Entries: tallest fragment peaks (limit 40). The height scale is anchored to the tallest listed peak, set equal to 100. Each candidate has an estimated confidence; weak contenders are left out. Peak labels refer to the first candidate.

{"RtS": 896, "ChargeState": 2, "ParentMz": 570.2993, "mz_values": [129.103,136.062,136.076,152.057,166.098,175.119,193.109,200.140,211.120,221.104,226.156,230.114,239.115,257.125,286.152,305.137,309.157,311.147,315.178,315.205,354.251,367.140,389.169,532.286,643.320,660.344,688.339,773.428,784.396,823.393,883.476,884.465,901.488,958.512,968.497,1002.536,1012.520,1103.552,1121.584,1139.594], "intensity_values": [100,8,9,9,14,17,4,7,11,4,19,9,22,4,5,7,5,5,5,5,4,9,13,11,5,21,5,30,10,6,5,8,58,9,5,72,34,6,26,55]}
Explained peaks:
175.119 y1
211.120 a2
221.104 b2-18
230.114 int TQ
239.115 b2
257.125 int QQ
286.152 y2-17
532.286 y4
643.320 y5-17
660.344 y5
773.428 y6
883.476 y7-18
884.465 y7-17
901.488 y7
1002.536 y8
1139.594 parent
Leading candidate: HTQLQTQQR [secure]
Modified residues: none
Molecular formula: C46H78N18O16
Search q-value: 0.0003
Source protein: Serine/threonine-protein kinase SMG1 (SMG1, Q96Q15)
Location: 2539-2547
Organism: Homo sapiens
Order taken from the database: T6-Q8

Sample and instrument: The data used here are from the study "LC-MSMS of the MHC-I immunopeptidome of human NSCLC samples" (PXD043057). In terms of species, the sample is from Homo sapiens. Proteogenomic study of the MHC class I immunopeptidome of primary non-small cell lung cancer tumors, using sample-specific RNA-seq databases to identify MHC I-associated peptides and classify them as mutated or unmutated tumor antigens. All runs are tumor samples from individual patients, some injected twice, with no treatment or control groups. Conditions of this sample: material: lung tumor tissue; clinical group: non-small cell lung carcinoma; extract: MHC class I immunoprecipitation (W6/32), eluted peptides. The peptides were measured without protease digestion. Spectrometer: orbitrap.